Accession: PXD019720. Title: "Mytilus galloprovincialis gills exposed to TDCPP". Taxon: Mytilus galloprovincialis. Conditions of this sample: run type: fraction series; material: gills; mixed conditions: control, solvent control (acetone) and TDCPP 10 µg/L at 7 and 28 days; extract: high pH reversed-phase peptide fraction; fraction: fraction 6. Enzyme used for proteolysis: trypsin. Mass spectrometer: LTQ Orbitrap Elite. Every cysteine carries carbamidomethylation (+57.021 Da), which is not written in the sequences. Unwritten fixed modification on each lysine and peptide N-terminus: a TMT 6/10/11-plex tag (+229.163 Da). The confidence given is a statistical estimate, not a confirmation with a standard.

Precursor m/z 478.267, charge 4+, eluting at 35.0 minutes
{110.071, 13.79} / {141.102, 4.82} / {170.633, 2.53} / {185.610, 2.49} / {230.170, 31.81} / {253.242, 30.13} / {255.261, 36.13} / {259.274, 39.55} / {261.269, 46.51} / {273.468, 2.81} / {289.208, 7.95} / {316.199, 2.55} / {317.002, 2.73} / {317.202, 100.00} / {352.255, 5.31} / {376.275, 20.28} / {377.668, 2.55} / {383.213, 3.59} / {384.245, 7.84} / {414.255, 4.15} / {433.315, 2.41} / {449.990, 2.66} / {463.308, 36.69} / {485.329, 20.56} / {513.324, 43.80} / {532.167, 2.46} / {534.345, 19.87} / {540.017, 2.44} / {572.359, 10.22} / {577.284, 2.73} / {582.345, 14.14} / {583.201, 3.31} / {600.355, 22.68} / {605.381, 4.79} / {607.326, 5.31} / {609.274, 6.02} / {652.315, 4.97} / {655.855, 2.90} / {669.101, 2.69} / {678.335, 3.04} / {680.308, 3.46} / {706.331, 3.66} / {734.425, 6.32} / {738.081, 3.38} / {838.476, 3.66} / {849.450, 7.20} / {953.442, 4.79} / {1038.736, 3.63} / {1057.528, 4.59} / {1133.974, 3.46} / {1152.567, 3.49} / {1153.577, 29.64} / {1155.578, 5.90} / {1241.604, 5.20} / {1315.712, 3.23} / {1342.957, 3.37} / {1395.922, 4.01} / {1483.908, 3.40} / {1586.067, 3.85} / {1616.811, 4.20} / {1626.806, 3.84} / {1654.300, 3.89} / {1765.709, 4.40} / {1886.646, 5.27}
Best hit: SPVSPAHRDEAASK
Estimated confidence: confident
Modifications: only the fixed ones
Monoisotopic mass: 1909.0423 Da
Share of listed intensity explained: 53%
Source protein: Uncharacterized protein (MGAL_10B055307, A0A8B6CAM7)
Location: 49-62
Neutral mass: 1909.039 Da
Residues whose order the peaks leave open: A6-R8
Fragment ions:
110.071  imm H
230.170  whole tag
289.208  a1+
317.202  b1+
376.275  y1+
414.255  b2+
463.308  y2+
485.329  a3+
513.324  b3+
534.345  y3+
572.359  a4+
577.284  int. PAHRD
582.345  b4-H2O+
600.355  b4+
605.381  y4+
607.326  y9++
655.855  y10++
706.331  int. PAHRDE
734.425  y5+
849.450  y6+